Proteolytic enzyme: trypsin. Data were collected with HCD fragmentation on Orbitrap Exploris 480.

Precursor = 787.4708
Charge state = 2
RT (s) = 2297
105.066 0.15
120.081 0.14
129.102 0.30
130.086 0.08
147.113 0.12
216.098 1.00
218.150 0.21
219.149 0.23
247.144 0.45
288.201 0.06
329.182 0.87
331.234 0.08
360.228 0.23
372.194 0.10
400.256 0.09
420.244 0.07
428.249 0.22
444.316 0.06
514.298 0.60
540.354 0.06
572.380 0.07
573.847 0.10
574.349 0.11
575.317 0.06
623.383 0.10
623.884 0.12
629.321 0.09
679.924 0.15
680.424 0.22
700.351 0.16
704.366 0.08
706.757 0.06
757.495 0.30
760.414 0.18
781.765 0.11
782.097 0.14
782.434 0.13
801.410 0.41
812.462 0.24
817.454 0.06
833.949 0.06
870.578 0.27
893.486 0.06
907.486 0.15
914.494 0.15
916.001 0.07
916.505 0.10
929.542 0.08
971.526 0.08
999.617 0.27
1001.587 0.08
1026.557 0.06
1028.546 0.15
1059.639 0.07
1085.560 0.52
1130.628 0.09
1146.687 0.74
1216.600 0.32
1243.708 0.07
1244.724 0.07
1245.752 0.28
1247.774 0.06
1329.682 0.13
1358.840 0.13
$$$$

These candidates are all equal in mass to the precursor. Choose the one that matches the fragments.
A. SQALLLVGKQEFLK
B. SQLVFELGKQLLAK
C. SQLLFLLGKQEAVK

Which one? B, SQLVFELGKQLLAK.

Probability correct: 99%
Annotation:
F immonium	120.081
y1-H2O	129.102
y1-NH3	130.086
y1	147.113
b2	216.098
y2	218.150
b3	329.182
y3	331.234
a4	400.256
b4	428.249
y4	444.316
y5	572.380
y10^2	573.847
y10^2+i	574.349
b5	575.317
y11^2	623.383
y11^2+i	623.884
y12^2	679.924
y12^2+i	680.424
b6	704.366
y7	757.495
b7	817.454
y8	870.578
y9	999.617
b10	1130.628
y10	1146.687
b11	1243.708
y11	1245.752
y12	1358.840
Probably co-isolated: VFLMGNLTADPELR, charge 2, m/z 788.41; its peaks: b2 247.144, y2 288.201, b3 360.228, y4 514.298, y5 629.321, y7 801.410, y8 914.494, y10 1085.560, y11 1216.600, y12 1329.682